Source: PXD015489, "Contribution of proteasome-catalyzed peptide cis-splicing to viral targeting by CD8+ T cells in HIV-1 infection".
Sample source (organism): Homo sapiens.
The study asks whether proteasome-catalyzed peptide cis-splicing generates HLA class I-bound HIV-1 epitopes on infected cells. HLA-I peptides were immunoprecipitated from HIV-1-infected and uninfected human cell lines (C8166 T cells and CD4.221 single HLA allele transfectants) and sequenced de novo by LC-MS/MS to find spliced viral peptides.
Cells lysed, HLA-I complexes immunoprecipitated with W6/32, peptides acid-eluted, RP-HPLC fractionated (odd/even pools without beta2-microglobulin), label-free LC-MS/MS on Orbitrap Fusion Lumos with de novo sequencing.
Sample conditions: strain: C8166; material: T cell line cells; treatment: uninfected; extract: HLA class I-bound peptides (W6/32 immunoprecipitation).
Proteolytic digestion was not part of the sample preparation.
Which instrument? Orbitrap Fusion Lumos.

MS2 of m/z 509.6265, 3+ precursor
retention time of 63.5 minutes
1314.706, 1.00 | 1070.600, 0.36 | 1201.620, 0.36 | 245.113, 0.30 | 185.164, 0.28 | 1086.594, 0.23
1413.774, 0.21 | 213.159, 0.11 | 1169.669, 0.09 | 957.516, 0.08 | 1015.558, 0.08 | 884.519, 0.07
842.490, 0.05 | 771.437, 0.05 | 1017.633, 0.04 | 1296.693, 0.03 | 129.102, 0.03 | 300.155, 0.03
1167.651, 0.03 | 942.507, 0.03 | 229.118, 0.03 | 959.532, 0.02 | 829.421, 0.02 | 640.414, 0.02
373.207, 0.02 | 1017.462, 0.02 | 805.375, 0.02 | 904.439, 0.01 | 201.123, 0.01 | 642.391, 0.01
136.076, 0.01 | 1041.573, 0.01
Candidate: IVIDAMLERIKPE
Reliability: very strong, 99%
Alternatives: none close
Mods: none | Monoisotopic mass: 1525.8538 Da | Precursor mass error: +2.5 ppm | Cleavages seen: 11 of 12 | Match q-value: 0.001 | Organism: Homo sapiens | Measured neutral mass: 1525.858 Da | Order taken from the database: P12-E13
Matched peaks:
- a2, 185.16
- int ID-CO, 201.12
- b2, 213.16
- int ID, 229.12
- y2, 245.11
- int IDA, 300.16
- y3, 373.21
- y5, 642.39
- y6, 771.44
- y7, 884.52
- y8, 1015.56
- b9, 1041.57
- y9, 1086.59
- y10, 1201.62
- y11-H2O, 1296.69
- y11, 1314.71
- y12, 1413.77